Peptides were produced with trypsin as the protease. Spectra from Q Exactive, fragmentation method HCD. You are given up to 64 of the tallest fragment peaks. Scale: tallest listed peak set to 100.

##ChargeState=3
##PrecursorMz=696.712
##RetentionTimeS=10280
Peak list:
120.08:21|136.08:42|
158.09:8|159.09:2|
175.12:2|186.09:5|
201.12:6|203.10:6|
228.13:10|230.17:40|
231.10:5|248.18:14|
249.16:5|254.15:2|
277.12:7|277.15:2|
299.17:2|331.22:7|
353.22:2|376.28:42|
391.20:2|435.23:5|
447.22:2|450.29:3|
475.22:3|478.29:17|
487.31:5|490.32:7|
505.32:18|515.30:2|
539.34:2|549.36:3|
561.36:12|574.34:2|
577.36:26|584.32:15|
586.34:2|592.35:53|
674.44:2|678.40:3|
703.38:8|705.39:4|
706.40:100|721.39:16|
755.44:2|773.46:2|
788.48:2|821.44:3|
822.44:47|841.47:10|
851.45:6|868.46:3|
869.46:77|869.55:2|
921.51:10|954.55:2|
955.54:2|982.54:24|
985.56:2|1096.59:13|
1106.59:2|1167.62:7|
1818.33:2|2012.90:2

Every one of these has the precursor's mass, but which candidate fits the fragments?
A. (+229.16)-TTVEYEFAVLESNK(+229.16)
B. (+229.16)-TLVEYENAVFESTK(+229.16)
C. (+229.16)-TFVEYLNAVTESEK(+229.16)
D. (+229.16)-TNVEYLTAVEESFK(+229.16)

(+229.16)-TFVEYLNAVTESEK(+229.16), labeled C. Count the b and y ions that match: 5 for A, 2 for B, 15 for C and 4 for D.

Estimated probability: 99%
Marked peaks: 120.08 F immonium; 136.08 Y immonium; 158.09 int NA-CO; 186.09 int NA; 201.12 int VT; 203.10 int TE-CO; 228.13 int LN; 230.17 cleaved tag; 231.10 int TE; 249.16 int YL-CO; 277.15 int YL; 299.17 int LNA; 331.22 b1; 376.28 y1; 391.20 int YLN; 450.29 a2; 478.29 b2; 487.31 y2-H2O; 505.32 y2; 549.36 a3; 574.34 y3-H2O; 577.36 b3; 592.35 y3; 678.40 a4; 703.38 y4-H2O; 706.40 b4; 721.39 y4; 822.44 y5; 841.47 a5; 851.45 b5-H2O; 869.46 b5; 921.51 y6; 954.55 a6; 982.54 b6; 1096.59 b7; 1106.59 y8; 1167.62 b8